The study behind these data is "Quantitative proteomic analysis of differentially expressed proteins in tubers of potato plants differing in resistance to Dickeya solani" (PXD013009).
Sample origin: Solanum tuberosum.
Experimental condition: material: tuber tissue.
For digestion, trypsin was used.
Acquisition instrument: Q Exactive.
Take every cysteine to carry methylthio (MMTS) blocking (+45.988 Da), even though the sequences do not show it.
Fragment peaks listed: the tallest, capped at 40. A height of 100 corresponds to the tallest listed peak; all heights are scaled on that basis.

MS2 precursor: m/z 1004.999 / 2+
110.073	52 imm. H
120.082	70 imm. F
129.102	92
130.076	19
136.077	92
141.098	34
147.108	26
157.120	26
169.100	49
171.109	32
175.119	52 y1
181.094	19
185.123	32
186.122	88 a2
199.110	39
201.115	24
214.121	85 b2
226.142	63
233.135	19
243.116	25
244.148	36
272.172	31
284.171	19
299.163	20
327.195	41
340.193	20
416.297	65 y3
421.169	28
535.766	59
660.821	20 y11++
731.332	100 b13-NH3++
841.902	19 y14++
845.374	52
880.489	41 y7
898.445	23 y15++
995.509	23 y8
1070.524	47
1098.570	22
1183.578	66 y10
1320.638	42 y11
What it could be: {"NVLTNFHGMDFTTDKLR": 0.99}
PTMs: none
Formula: C88H137N25O27S
Intensity explained: 44%
Bonds covered: 8 of 16
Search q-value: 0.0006
Measured neutral mass: 2007.983 Da
Order not shown by the fragments: N1-V2, T4-F6, G8-M9, F11-D14, K15-L16